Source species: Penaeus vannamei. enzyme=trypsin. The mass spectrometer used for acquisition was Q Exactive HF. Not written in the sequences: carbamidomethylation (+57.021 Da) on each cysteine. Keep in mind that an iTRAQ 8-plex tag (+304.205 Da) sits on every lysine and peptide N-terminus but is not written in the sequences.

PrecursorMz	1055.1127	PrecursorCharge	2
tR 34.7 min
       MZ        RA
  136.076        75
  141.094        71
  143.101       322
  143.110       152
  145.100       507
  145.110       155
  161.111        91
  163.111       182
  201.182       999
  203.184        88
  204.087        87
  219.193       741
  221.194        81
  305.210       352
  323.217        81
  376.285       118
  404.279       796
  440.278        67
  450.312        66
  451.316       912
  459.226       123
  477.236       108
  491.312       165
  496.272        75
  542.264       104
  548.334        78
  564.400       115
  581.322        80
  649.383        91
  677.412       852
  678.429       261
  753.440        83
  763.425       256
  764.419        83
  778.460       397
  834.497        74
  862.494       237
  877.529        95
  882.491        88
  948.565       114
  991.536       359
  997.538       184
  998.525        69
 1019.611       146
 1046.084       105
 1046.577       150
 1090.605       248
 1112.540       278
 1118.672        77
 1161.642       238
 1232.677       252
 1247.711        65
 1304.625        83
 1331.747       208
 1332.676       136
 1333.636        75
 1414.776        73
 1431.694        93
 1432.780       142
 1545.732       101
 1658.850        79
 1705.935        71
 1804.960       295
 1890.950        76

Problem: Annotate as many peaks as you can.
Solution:
  305.21 intact tag
  376.29 a1
  404.28 b1
  451.32 y1
  491.31 b2
  548.33 b3
  649.38 b4
  677.41 y3
  763.43 b5
  778.46 y4
  834.50 a6
  862.49 b6
  877.53 y5
  948.57 y6
  991.54 b7
  1019.61 y7
  1090.61 b8
  1118.67 y8
  1161.64 b9
  1232.68 b10
  1247.71 y9
  1331.75 b11
  1414.78 b12-H2O
  1705.94 y14

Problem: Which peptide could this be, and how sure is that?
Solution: VSGTNVEVAAVTPEK [highly likely]